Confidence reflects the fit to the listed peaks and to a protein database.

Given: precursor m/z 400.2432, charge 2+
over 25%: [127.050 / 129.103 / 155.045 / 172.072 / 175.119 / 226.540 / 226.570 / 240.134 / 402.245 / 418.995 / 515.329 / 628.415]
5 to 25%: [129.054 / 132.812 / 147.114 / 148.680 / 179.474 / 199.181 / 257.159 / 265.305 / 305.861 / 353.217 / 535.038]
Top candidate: GNLLQVR
Chance of being right: 95%
Modifications: none; Formula: C34H62N12O10; Monoisotopic mass: 798.4712 Da; Precursor neutral mass: 798.472 Da
Marked peaks: 175.119: y1 +R, 402.245: y3 +QV, 515.329: y4 +L, 628.415: y5 +L, 172.072: b2 +GN, 155.045: b2-NH3, 257.159: a3

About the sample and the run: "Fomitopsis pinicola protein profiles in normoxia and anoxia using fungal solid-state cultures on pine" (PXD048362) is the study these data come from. Sample species: Fomitopsis pinicola. The protease here was trypsin. The measurements were made on Orbitrap Exploris 480.